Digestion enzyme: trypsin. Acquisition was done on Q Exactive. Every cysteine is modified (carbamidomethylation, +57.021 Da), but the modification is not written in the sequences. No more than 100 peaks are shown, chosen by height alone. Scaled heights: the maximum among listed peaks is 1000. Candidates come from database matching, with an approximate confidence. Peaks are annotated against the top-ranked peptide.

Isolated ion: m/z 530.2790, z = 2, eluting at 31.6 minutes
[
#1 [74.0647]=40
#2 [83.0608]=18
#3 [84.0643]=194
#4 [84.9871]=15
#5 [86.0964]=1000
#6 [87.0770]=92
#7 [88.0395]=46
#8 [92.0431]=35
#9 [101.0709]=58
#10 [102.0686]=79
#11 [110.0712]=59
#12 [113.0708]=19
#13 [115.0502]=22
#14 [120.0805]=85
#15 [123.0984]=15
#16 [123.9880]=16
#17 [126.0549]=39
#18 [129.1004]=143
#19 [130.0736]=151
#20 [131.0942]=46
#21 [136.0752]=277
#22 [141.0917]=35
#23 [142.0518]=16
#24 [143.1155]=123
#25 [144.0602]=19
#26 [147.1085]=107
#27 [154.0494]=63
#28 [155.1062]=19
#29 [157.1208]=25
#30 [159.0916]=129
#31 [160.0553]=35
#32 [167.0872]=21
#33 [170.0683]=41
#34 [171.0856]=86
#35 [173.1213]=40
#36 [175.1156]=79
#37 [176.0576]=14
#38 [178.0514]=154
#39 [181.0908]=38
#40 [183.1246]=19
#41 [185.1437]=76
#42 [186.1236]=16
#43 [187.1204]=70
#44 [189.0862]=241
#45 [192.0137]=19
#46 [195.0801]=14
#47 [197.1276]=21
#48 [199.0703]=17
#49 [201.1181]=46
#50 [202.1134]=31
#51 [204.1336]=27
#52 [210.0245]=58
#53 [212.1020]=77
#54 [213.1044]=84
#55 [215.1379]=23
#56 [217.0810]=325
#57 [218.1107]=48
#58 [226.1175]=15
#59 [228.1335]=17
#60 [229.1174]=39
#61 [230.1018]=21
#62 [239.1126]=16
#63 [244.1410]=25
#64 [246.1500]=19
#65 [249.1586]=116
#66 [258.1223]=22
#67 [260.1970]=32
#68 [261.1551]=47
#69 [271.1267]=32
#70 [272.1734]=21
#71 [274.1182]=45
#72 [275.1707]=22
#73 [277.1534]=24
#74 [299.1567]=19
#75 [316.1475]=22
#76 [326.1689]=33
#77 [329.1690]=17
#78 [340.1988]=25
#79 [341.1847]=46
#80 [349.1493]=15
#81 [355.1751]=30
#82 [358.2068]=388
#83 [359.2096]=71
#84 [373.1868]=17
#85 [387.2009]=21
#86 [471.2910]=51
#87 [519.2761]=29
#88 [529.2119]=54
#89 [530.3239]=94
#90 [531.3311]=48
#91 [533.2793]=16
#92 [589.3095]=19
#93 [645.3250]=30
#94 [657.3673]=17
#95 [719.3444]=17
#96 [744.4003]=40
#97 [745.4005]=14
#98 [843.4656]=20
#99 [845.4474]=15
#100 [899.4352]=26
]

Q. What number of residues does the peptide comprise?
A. 9 residues long.

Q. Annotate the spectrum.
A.
  86.0964 immonium L/I
  129.1004 y1-H2O+
  159.0916 immonium W
  189.0862 a2+
  199.0703 b2-H2O+
  217.0810 b2+
  261.1551 y2+
  316.1475 b3+
  340.1988 y3-H2O+
  341.1847 y3-NH3+
  355.1751 VSW-H2O internal
  358.2068 y3+
  359.2096 y3+ iso1
  373.1868 VSW internal
  387.2009 SWI internal
  471.2910 y4+
  657.3673 y5+
  744.4003 y6+
  745.4005 y6+ iso1
  843.4656 y7+

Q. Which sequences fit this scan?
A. SEVSWIPNK
Match confidence: 0.99